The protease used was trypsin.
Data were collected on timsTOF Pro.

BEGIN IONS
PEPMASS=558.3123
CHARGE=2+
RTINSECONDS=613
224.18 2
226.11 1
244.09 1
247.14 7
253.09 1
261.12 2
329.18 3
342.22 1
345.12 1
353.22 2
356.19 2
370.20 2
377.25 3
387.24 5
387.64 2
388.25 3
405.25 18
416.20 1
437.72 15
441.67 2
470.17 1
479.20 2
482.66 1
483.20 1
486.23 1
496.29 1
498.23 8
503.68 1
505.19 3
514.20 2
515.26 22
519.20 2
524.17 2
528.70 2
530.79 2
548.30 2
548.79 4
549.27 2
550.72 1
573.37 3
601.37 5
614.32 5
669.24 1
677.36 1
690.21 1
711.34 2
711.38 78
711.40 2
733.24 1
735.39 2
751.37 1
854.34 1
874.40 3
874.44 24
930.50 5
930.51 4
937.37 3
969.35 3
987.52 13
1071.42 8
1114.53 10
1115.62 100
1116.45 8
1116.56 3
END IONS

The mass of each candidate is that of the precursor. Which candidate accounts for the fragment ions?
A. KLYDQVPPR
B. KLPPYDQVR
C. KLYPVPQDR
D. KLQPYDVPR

Answer: C, KLYPVPQDR.

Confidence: 99%
Assigned peaks: {"244.09": "int QD", "261.12": "int YP", "356.19": "y6++", "377.25": "a3", "387.24": "b3-H2O", "405.25": "b3", "437.72": "y7++", "498.23": "y4-NH3", "515.26": "y4", "573.37": "a5", "601.37": "b5", "614.32": "y5", "711.38": "y6", "874.44": "y7", "987.52": "y8", "1115.62": "p"}